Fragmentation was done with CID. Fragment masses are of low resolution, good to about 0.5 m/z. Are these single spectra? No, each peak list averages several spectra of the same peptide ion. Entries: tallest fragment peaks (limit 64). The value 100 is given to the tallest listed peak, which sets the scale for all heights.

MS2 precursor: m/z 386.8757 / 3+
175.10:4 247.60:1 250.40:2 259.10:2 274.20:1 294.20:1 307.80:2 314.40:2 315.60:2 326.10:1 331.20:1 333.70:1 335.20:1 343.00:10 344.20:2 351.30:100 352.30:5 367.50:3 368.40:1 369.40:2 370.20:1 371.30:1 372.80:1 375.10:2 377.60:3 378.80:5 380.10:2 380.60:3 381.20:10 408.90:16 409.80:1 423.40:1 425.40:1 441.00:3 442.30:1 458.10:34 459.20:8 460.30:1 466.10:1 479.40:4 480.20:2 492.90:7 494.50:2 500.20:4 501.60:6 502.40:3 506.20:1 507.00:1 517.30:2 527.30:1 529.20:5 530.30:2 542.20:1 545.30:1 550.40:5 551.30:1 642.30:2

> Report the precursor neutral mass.
The value is 1157.605 Da, the product of (m/z − 1.00728) and 3.

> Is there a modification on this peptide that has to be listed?
None to report.

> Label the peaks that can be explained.
| m/z | ion |
|---|---|
| 175.10 | y1 |
| 517.30 | y3 |
| 259.10 | y3 2+ |
| 351.30 | y5 2+ |
| 408.90 | y6 2+ |
| 343.00 | b3 |
| 458.10 | b4 |
| 529.20 | b5 |
| 500.20 | y3-NH3 |
| 381.20 | precursor-H2O 3+ |
| 459.20 | b4 13C |
| 530.30 | b5 13C |

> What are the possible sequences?
RADDALWRR - very high, 99%

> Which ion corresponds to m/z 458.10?
Assignment for m/z 458.10: b4, i.e. the first 4 residues (RADD), charge 1+.

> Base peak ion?
The signal at m/z 351.30 corresponds to y5 2+, namely the last 5 residues (ALWRR), charge 2+.